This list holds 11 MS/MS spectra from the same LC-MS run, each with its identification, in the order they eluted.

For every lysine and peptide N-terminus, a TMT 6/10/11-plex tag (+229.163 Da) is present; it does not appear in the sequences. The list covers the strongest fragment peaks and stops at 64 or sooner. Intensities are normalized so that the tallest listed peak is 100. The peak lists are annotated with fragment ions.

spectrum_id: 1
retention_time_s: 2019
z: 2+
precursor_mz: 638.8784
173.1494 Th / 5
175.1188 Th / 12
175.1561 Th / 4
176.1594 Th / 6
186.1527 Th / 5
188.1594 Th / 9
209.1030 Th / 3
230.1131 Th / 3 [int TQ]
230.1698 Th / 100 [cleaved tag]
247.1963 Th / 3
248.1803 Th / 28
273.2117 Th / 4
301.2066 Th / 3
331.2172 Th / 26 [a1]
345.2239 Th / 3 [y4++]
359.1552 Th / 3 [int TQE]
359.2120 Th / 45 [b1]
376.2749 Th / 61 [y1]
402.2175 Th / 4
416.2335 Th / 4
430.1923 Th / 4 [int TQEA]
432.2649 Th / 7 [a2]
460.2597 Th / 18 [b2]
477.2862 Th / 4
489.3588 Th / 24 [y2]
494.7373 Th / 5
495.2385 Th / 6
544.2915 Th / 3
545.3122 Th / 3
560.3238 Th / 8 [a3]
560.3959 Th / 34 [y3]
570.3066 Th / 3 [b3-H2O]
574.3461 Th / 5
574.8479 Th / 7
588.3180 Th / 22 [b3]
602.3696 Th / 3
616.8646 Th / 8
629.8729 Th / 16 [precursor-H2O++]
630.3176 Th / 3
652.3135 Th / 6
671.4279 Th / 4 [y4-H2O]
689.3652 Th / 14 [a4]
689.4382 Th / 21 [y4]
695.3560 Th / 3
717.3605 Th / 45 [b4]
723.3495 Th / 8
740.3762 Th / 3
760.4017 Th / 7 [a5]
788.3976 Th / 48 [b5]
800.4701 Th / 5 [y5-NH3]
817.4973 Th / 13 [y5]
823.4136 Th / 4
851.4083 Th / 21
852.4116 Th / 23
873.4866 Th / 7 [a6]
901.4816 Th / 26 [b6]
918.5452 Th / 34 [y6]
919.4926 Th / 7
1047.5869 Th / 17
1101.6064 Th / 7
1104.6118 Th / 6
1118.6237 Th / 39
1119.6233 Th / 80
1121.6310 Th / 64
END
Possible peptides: {"ETQEALK": "99%"}

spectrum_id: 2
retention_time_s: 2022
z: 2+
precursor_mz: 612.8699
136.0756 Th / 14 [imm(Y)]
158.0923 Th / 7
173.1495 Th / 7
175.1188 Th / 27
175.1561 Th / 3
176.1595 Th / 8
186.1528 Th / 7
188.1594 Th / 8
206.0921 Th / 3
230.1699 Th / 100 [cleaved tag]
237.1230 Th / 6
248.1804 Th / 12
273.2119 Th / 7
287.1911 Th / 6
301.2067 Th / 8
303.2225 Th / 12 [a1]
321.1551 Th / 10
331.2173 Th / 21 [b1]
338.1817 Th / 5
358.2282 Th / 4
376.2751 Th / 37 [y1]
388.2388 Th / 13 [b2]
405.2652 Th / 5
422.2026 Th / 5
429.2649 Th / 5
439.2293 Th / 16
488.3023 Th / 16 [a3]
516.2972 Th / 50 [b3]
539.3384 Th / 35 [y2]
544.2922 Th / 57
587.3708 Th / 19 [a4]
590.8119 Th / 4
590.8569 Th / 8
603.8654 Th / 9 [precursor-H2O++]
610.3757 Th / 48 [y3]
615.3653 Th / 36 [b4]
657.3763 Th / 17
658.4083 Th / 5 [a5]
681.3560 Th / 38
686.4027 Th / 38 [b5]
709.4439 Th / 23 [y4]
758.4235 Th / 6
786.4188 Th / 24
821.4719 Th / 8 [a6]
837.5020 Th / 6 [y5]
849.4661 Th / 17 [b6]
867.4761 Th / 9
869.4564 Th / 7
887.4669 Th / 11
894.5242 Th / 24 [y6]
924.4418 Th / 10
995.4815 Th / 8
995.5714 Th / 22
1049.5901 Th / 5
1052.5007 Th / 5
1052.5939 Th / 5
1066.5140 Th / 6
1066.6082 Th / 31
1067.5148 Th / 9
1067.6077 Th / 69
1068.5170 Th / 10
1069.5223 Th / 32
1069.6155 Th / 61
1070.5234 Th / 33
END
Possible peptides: {"TGQVAYK": "99%"}

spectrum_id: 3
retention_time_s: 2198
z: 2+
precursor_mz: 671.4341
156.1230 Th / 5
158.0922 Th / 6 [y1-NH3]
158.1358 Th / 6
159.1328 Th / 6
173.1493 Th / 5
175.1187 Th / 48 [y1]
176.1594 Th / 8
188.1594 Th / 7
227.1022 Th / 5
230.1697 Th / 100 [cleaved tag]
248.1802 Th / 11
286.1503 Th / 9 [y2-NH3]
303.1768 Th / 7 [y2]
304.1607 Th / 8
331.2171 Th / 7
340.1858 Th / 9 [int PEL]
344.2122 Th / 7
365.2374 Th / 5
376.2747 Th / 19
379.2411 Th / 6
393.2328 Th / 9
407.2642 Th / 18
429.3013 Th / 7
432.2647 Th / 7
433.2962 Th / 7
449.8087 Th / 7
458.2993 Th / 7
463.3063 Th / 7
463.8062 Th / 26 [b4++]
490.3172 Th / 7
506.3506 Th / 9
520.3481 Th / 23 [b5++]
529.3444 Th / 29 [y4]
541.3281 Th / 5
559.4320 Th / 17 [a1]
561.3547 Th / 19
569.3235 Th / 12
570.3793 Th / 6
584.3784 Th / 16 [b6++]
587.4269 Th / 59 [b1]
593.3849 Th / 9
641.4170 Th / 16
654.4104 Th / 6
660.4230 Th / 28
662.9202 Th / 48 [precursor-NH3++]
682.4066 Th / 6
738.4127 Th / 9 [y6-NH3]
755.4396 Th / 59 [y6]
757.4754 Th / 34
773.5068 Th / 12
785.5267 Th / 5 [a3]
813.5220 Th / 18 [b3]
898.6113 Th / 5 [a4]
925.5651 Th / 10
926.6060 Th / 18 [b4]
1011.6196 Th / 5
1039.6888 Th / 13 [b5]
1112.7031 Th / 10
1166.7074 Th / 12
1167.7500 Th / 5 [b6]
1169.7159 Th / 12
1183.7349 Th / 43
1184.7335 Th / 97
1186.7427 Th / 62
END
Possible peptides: {"KPELIQR": "85%"}

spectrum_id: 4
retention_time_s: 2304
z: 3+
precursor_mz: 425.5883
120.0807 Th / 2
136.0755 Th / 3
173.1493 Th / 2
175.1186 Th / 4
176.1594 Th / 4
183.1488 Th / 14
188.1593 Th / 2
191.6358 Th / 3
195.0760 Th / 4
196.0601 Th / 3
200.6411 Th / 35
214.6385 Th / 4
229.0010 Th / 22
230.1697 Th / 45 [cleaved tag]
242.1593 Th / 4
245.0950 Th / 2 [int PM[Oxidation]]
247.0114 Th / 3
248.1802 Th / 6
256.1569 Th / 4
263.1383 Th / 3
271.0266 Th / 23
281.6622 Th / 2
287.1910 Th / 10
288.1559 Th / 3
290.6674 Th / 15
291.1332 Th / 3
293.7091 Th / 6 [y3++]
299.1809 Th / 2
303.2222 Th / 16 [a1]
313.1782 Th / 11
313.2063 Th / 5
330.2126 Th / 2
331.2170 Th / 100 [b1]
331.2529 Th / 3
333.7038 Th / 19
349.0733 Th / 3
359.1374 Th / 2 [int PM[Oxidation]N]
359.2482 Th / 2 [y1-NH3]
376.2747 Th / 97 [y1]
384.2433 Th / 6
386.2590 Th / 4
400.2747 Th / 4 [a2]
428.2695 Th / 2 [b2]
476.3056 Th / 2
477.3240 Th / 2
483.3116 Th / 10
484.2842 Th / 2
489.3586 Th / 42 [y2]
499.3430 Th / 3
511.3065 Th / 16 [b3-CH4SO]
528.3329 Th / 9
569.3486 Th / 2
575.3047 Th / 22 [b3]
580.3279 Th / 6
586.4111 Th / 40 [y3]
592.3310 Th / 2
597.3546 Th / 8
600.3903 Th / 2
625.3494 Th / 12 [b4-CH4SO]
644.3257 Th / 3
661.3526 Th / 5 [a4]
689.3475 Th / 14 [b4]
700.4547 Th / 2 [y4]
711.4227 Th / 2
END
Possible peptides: {"TPM[Oxidation]NPIK": "99%"}

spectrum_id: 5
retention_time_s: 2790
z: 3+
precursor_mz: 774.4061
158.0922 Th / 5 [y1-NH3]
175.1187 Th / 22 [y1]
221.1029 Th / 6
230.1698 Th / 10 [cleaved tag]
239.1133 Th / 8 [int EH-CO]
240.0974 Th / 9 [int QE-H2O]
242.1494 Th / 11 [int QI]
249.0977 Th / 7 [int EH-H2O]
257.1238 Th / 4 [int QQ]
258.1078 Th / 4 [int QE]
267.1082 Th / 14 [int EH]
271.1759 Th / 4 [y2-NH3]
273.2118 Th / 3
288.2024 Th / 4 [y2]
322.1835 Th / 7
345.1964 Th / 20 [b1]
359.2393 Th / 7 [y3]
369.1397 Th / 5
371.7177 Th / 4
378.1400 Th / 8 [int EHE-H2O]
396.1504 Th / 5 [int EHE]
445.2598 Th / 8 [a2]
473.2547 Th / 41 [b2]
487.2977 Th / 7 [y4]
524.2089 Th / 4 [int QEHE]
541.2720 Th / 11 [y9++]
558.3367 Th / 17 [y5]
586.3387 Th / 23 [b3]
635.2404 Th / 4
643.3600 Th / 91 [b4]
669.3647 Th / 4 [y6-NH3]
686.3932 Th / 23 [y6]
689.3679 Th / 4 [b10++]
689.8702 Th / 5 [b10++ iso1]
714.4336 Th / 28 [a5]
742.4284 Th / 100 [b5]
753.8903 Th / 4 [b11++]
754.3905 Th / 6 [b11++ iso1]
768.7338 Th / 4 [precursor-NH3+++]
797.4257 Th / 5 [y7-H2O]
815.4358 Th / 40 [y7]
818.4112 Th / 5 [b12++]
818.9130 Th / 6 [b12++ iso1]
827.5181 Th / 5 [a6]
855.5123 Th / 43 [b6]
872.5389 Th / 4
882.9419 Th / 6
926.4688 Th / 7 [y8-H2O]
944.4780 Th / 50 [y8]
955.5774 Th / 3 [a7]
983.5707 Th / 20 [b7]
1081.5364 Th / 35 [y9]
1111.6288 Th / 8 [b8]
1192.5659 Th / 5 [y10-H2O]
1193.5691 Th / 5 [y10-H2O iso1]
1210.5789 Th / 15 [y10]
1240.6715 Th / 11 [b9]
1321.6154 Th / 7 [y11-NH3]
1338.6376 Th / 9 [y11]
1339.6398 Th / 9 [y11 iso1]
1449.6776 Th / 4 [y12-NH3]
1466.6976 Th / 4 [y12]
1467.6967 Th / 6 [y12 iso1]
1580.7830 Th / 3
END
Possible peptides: {"DQIGVLQQEHEEQAQALR": "99%"}

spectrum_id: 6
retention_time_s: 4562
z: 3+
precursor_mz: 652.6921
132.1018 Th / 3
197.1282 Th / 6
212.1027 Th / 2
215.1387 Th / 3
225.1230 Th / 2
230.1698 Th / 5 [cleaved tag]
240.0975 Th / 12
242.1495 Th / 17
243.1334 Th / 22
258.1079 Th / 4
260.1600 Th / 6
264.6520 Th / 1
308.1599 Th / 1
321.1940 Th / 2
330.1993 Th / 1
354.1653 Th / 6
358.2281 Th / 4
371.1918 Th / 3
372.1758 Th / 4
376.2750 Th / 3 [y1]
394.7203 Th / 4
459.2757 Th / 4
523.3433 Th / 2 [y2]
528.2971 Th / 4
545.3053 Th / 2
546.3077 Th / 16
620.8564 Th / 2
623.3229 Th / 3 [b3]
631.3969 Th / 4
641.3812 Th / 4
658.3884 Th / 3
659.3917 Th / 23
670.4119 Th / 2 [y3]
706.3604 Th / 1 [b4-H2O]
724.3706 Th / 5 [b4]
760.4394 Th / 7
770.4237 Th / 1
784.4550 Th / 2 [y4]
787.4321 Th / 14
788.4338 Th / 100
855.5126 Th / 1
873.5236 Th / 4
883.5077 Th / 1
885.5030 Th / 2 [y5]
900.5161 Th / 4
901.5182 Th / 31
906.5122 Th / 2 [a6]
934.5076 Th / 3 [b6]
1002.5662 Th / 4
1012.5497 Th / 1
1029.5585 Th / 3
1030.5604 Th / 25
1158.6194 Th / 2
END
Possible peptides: {"YTETPLHTNFFK": "90%"}

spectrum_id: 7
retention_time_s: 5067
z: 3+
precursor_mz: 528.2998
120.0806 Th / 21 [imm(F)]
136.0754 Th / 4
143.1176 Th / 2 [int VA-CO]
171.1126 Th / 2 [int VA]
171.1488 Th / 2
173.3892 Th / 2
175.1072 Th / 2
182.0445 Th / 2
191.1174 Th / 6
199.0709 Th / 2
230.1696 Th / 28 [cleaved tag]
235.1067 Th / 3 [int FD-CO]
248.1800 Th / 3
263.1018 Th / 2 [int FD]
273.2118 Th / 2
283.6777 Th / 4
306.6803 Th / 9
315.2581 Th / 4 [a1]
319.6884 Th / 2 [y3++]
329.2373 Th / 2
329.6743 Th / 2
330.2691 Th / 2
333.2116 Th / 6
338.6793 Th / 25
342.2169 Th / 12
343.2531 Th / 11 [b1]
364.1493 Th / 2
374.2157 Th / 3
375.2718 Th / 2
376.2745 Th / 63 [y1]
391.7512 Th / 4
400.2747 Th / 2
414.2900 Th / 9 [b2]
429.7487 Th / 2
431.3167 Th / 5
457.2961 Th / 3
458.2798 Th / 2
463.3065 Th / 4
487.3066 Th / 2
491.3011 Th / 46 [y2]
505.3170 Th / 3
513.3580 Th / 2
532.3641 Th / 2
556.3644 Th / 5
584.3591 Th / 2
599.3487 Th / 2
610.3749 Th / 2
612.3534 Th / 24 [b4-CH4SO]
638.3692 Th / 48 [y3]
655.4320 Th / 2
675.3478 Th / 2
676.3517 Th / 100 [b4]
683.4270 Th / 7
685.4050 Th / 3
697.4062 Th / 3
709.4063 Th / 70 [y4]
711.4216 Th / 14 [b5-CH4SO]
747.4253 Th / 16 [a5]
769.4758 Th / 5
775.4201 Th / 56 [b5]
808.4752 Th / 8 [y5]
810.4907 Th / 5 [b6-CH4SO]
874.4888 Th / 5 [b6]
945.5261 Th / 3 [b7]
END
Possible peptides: {"LADM[Oxidation]VVAFDK": "99%"}

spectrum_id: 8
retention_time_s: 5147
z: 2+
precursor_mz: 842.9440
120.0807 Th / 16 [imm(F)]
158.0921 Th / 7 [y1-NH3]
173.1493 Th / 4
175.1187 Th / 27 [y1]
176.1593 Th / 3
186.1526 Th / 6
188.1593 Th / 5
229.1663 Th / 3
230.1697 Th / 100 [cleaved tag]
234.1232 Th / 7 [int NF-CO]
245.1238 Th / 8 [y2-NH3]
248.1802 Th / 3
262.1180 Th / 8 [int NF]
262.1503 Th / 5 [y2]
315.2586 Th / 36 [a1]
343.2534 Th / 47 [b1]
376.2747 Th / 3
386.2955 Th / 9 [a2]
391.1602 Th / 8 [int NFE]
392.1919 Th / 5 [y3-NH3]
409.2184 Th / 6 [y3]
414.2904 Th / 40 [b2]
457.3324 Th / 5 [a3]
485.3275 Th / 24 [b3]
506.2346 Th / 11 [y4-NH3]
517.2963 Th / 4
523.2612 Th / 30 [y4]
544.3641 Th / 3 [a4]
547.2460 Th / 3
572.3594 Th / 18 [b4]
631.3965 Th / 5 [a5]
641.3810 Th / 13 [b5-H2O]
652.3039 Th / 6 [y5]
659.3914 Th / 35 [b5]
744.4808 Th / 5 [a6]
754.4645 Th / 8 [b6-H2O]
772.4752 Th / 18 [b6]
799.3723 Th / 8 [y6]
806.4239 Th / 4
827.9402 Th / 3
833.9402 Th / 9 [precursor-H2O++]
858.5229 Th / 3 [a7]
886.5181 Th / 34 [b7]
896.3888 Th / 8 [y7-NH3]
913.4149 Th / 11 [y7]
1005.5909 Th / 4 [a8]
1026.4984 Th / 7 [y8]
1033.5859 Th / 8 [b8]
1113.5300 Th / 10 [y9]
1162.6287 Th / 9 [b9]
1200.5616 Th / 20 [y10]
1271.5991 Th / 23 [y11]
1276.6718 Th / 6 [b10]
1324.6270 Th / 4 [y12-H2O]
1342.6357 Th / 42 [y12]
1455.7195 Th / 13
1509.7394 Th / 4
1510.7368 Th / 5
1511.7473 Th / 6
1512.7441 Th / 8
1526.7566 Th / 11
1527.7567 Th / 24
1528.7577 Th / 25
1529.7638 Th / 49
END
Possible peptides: {"LAASSINFENFSR": "99%"}

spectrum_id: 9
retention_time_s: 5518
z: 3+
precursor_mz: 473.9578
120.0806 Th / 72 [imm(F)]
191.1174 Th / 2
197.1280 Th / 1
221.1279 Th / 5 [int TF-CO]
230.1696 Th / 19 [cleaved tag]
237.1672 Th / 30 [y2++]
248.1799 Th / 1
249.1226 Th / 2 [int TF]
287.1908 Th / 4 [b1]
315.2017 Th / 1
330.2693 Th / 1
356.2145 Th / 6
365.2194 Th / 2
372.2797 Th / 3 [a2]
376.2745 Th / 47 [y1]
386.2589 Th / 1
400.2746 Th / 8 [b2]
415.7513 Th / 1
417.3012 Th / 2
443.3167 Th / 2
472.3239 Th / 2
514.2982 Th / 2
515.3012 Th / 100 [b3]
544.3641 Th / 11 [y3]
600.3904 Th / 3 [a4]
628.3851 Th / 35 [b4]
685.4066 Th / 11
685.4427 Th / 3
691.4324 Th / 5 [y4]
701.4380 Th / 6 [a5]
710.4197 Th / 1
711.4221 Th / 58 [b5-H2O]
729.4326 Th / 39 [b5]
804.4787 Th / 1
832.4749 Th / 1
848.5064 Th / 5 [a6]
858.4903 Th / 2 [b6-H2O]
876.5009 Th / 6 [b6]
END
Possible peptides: {"GLDITFAPK": "99%"}

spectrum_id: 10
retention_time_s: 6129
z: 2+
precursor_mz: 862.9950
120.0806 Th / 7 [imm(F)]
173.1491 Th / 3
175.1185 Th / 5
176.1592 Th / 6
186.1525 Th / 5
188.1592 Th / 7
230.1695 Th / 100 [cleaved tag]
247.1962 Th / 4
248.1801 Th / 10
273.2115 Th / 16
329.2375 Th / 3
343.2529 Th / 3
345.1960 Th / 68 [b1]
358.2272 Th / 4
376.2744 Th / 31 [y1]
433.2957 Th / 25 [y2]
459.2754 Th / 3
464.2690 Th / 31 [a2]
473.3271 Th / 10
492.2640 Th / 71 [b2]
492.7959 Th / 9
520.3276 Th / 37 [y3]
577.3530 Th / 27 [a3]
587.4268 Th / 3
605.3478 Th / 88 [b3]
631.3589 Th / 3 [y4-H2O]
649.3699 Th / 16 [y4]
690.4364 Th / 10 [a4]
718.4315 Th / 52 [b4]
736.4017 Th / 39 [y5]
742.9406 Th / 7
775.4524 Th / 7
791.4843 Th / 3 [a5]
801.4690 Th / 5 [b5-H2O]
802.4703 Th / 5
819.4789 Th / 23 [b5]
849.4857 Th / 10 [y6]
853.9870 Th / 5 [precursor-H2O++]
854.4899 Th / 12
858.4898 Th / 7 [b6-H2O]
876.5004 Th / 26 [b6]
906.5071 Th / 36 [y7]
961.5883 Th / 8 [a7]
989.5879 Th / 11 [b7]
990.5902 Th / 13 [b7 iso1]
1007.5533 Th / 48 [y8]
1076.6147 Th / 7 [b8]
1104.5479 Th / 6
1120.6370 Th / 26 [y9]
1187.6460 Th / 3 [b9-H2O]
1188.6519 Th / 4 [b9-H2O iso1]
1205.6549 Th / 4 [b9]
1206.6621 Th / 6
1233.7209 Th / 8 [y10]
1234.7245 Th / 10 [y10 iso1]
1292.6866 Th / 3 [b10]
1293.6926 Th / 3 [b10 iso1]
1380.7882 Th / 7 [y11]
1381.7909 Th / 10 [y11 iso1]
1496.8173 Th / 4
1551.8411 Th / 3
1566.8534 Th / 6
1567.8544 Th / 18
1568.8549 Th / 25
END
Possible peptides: {"DFLLTGLSESGK": "99%"}

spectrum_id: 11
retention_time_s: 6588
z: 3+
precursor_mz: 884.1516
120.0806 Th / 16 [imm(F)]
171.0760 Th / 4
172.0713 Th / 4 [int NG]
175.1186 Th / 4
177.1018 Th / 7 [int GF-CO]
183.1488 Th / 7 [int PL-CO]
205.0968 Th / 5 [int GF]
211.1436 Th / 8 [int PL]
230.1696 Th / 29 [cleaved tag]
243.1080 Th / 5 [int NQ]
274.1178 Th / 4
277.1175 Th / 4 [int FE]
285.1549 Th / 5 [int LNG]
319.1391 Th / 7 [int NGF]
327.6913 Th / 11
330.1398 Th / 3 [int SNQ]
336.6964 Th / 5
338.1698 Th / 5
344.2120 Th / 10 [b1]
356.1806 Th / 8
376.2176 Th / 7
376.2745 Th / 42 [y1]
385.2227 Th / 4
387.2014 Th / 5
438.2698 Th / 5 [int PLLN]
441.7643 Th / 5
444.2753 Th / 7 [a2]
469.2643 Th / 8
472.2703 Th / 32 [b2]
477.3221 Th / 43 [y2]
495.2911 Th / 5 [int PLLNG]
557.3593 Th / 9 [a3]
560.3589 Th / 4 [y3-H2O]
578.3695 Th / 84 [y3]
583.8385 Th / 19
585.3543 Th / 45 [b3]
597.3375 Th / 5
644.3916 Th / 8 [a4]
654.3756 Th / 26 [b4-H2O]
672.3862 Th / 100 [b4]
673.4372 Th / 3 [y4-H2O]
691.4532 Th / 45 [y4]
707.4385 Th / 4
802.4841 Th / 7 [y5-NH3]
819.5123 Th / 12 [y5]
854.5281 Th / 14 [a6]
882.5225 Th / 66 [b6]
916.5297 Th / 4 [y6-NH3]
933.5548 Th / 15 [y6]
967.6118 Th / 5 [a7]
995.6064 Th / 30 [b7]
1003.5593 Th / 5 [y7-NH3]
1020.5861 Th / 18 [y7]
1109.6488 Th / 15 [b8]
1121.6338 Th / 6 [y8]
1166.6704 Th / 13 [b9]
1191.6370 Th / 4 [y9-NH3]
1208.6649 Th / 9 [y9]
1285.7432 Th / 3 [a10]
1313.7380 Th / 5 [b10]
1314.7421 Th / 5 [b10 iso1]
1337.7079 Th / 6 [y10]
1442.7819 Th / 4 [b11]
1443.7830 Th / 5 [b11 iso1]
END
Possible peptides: {"NQLSPLLNGFESTSNQLTTK": "99%"}

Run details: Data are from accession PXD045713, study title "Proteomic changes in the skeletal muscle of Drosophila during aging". Sample organism: Drosophila melanogaster. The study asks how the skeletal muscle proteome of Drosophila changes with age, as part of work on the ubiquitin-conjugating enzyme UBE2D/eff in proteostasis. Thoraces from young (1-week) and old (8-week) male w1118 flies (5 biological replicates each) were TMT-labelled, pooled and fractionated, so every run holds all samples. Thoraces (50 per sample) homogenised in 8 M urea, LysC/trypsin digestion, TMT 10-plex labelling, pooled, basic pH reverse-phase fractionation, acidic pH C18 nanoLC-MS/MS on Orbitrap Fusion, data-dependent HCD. Sample conditions: run type: fraction series; strain: w1118; material: thorax (skeletal muscle), male; mixed conditions: age 1 week and 8 weeks; fraction: 2. The peptides result from digestion with trypsin. Recorded with HCD fragmentation (instrument: Orbitrap Fusion).